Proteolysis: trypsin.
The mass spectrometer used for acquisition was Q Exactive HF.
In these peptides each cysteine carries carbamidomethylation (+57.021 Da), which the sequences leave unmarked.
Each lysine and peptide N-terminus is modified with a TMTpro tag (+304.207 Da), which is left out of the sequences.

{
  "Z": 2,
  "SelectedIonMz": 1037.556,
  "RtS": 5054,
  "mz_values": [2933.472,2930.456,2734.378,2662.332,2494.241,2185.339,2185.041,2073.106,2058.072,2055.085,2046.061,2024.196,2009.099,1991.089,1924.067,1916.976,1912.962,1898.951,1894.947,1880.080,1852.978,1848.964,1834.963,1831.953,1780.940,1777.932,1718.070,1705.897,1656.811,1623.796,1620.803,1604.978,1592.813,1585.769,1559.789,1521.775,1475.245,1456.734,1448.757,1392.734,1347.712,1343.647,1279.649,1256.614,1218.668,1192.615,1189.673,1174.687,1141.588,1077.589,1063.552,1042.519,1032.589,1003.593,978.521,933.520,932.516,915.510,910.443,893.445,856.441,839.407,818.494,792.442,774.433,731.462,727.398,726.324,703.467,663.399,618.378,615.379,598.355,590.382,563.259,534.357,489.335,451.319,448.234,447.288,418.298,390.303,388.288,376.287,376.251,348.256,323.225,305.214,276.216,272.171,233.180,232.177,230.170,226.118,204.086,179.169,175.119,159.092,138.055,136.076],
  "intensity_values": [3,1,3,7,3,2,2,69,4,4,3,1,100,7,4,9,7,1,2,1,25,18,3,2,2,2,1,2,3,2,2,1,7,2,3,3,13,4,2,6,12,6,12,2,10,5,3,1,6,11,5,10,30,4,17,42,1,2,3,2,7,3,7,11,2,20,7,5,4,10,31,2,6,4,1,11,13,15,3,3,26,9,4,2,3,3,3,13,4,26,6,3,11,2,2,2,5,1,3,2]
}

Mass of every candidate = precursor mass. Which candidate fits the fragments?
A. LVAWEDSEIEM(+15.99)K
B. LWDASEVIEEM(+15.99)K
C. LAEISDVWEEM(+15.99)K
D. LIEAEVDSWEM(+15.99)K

C
The counts of b and y ions that match are 7 for A, 9 for B, 21 for C and 9 for D.

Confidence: very high, 99%
Peaks accounted for: y1 +K (451.319); y2 +M(+15.99) (598.355); y3 +E (727.398); y4 +E (856.441); y5 +W (1042.519); y6 +V (1141.588); y7 +D (1256.614); y8 +S (1343.647); y9 +I (1456.734); y10 +E (1585.769); y11 +A (1656.811); b1 +L (418.298); b2 +A (489.335); b3 +E (618.378); b4 +I (731.462); b5 +S (818.494); b6 +D (933.520); b7 +V (1032.589); b8 +W (1218.668); b9 +E (1347.712); b11 +EM(+15.99) (1623.796); y2-64 (534.357); y3-64 (663.399); y4-64 (792.442); y4-17 (839.407); y5-64 (978.521); y6-64 (1077.589); y7-64 (1192.615); y8-64 (1279.649); y9-64 (1392.734); y10-64 (1521.775); y11-64 (1592.813); b6-18 (915.510); b11-64 (1559.789); a1 (390.303); a3 (590.382); a4 (703.467); imm(W) (159.092); tag ion (305.214)